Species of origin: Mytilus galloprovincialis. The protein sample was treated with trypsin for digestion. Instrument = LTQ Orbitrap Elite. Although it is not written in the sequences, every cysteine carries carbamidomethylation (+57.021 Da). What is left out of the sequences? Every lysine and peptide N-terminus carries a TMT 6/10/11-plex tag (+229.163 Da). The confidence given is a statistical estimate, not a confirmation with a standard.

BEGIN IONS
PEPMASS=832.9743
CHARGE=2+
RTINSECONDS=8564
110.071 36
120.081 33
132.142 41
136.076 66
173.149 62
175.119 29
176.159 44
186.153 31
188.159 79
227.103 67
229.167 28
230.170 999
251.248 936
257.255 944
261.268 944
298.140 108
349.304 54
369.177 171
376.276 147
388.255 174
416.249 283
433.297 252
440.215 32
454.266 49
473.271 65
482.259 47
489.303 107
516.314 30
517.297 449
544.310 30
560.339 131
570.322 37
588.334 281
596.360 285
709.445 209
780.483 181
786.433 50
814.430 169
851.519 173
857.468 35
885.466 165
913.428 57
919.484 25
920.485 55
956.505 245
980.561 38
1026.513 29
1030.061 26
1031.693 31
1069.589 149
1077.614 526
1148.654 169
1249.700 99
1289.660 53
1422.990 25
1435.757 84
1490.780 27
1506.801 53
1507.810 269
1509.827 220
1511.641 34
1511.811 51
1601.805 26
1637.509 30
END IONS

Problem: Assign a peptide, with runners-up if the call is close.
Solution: WTAPEAALYGK [99%]

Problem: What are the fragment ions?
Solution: 376.276 y1; 433.297 y2; 596.360 y3; 709.445 y4; 780.483 y5; 851.519 y6; 980.561 y7; 1077.614 y8; 1148.654 y9; 1249.700 y10; 416.249 b1; 517.297 b2; 588.334 b3; 814.430 b5; 885.466 b6; 956.505 b7; 1069.589 b8; 570.322 b3-H2O; 388.255 a1; 489.303 a2; 560.339 a3; 786.433 a5; 857.468 a6; 227.103 int. PE; 298.140 int. APE; 369.177 int. APEA; 482.259 int. PEAAL; 136.076 Imm-Y; 230.170 tag ion

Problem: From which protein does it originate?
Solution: Protein kinase domain-containing protein (MGAL_10B046898, A0A8B6HK49), residues 128 to 138.